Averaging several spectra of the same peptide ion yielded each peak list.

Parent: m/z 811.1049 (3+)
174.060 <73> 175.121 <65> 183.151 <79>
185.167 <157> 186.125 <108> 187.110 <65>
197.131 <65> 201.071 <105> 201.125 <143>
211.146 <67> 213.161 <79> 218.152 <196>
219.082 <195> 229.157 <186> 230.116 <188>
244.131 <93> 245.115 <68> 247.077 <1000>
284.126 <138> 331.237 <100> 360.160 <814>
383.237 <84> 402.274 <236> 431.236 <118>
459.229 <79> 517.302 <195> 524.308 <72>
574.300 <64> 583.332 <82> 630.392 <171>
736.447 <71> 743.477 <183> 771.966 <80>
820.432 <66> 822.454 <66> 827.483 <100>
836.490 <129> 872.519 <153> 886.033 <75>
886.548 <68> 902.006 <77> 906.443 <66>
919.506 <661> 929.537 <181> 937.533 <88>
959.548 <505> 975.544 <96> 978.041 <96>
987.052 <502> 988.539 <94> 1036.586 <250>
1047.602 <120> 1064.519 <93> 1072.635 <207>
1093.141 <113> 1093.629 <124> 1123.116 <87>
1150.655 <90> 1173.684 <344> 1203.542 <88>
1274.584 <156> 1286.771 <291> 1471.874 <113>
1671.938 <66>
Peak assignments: 218.152 (y2 +AK), 331.237 (y3 +L), 402.274 (y4 +A), 517.302 (y5 +D), 630.392 (y6 +I), 743.477 (y7 +L), 872.519 (y8 +E), 959.548 (y9 +S), 1072.635 (y10 +I), 1173.684 (y11 +T), 1286.771 (y12 +L), 1471.874 (y14 +GK), 736.447 (y14++), 771.966 (y15++ +A), 836.490 (y16++ +E), 929.537 (y18++ +SV), 987.052 (y19++ +D), 1036.586 (y20++ +V), 1093.141 (y21++ +L), 1150.655 (y22++ +D), 247.077 (b2 +MD), 360.160 (b3 +L), 459.229 (b4 +V), 201.125 (y2-NH3), 827.483 (y16-H2O++), 978.041 (y19-H2O++), 219.082 (a2), 431.236 (a4), 185.167 (int(LV-CO)), 186.125 (int(GK)), 187.110 (int(SV)), 213.161 (int(LV)), 1093.629 (y21++ iso1)
Sequence: MDLVDSVEAGKLTISELIDALAK
Confidence: 99%
Calculated mass: 2430.2927 Da | Share of listed intensity explained: 68% | Bond coverage: 19 of 22 | Order not fixed by the main ion series: S6-V7, G10-K11, A22-K23

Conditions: Source species: Escherichia coli. Dissociation method: HCD.